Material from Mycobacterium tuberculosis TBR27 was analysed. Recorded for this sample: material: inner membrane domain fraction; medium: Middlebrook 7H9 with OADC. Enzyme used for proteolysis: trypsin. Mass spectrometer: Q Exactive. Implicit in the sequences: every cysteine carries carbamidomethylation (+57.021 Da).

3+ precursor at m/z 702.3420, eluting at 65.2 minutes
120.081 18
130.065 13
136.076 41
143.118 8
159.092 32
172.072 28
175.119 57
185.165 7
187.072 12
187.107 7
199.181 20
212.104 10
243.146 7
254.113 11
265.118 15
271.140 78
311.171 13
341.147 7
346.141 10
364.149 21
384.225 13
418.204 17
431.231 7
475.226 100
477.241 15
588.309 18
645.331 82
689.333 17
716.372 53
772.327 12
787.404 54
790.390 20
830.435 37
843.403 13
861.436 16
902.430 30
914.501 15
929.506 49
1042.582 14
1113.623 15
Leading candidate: NGVLYAGEVNWDAAGLGGADR (99%)
Modifications: none | Mass error: +3.2 ppm | Bond coverage: 11 of 20 | Species: Mycobacterium tuberculosis | Measured neutral mass: 2104.004 Da
Fragment assignments: immonium Y at 136.08, immonium W at 159.09, b2 at 172.07, y1 at 175.12, int GE at 187.07, a3 at 243.15, b3-NH3 at 254.11, b3 at 271.14, b4 at 384.23, y4 at 418.20, y5 at 475.23, y6 at 588.31, y7 at 645.33, y8 at 716.37, y9 at 787.40, y10 at 902.43